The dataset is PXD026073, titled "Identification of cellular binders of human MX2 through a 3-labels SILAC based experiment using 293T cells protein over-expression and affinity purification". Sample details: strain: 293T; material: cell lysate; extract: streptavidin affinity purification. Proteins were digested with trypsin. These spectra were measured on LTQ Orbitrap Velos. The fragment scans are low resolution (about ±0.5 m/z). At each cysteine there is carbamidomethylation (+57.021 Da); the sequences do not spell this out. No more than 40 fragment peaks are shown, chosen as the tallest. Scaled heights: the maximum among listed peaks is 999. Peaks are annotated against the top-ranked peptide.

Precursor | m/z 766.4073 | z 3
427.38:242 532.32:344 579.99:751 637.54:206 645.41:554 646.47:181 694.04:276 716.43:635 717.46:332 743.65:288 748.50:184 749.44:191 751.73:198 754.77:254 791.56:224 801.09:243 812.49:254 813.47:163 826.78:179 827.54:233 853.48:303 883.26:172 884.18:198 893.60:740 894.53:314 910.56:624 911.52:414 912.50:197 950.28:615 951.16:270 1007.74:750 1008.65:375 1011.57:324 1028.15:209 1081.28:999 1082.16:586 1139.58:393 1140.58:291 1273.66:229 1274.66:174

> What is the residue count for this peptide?
Residue count: 20.

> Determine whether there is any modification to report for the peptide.
Yes. Mods: a heavy SILAC label on K1 and a heavy SILAC label on R20.

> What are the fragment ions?
y4+ 532.32, y5+ +L 645.41, y6+ +A 716.43, y7+ +H 853.48, y7++ 427.38, y8+ +G 910.56, y9+ +T 1011.57, y10++ +F 579.99, y11+ +D 1273.66, y11++ 637.54, y12++ +I 694.04, y13++ +V 743.65, y14++ +D 801.09, y16++ +GQ 893.60, y17++ +L 950.28, y18++ +D 1007.74, y19++ +F 1081.28, b7+ 812.49, b10+ +VID 1139.58, b14++ 791.56, b15++ +A 826.78, b16++ +L 883.26, y5+ isotope 646.47, y6+ isotope 717.46, b7+ isotope 813.47, b10+ isotope 1140.58, y11+ isotope 1274.66

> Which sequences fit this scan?
K[+8.0142]FDLGQDVIDFTGHALALYR[+10.0083]
Conf.: very high